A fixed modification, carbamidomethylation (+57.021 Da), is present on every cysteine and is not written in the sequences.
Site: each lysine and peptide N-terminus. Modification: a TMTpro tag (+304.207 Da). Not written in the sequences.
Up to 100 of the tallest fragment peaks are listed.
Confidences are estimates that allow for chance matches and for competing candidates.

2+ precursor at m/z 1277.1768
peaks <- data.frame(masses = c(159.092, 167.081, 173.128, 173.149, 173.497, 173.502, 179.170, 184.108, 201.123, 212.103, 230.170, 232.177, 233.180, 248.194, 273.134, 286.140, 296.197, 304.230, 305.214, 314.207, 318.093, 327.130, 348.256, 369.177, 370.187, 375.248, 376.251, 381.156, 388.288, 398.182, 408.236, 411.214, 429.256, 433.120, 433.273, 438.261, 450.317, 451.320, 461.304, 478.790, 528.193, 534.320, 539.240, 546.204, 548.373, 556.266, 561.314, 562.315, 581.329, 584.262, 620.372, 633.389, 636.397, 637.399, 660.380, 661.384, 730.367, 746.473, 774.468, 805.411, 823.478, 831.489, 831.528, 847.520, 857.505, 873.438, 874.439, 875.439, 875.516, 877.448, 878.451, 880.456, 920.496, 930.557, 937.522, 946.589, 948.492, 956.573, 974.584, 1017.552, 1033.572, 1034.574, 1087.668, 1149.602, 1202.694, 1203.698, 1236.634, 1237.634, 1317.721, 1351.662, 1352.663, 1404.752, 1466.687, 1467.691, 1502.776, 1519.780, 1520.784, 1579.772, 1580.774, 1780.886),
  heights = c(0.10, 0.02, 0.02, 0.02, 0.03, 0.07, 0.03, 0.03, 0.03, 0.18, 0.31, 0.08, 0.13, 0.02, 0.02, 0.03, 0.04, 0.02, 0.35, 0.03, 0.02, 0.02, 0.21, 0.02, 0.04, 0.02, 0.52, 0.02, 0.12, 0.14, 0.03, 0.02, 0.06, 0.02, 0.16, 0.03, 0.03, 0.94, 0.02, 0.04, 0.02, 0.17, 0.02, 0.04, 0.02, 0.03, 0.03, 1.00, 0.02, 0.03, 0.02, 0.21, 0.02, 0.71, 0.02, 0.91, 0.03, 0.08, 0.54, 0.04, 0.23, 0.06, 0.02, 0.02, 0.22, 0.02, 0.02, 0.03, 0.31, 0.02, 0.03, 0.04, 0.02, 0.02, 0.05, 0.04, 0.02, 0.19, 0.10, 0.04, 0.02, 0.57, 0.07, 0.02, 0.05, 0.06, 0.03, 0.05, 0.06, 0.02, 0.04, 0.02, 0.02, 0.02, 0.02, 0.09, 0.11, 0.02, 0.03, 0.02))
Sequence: AGEVITVLDDSDPNWWK (prob. 0.99)
Formula: C104[13C]14H179N23[15N]4O35
Calculated monoisotopic mass: 2552.3408 Da
Mass error: -0.7 ppm
Intensity explained: 83%
Protein match: RCG55706 (Stam, A0A0G2K9W6)
Organism: Rattus norvegicus
Measured neutral mass: 2552.339 Da
Interpreted peaks: 562.315 b3, 451.320 y1, 661.384 b4, 637.399 y2, 1034.574 y5, 774.468 b5, 376.251 b1, 305.214 intact tag, 875.516 b6, 823.478 y3, 857.505 b6-H2O, 633.389 a4, 348.256 a1, 956.573 b7-H2O, 212.103 PN internal, 534.320 a3, 433.273 b2, 398.182 PNW internal, 1520.784 b12 13C, 974.584 b7, 159.092 immonium W, 1519.780 b12, 746.473 a5, 1087.668 b8, 1203.698 b9 13C, 1317.721 b10, 1202.694 b9, 937.522 y4, 1237.634 y7 13C, 1017.552 y5-NH3, 1352.663 y8 13C, 296.197 VIT-H2O internal, 946.589 a7, 184.108 PN-CO internal, 1580.774 y10 13C, 201.123 TV internal, 1236.634 y7, 286.140 GEV internal, 584.262 PNWW internal, 314.207 VIT internal, 1351.662 y8, 1149.602 y6, 318.093 DDS internal, 847.520 a6, 433.120 DDSD internal, 920.496 y4-NH3, 1467.691 y9 13C, 1579.772 y10, 327.130 DPN internal, 1466.687 y9, 620.372 y2-NH3, 173.128 TV-CO internal, 1404.752 b11

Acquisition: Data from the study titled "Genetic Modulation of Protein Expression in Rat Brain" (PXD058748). Organism(s): Rattus norvegicus. Recorded for this sample: material: whole brain. Protein digestion was performed with trypsin. Peptides were fragmented with HCD and the spectra were recorded on Orbitrap Fusion.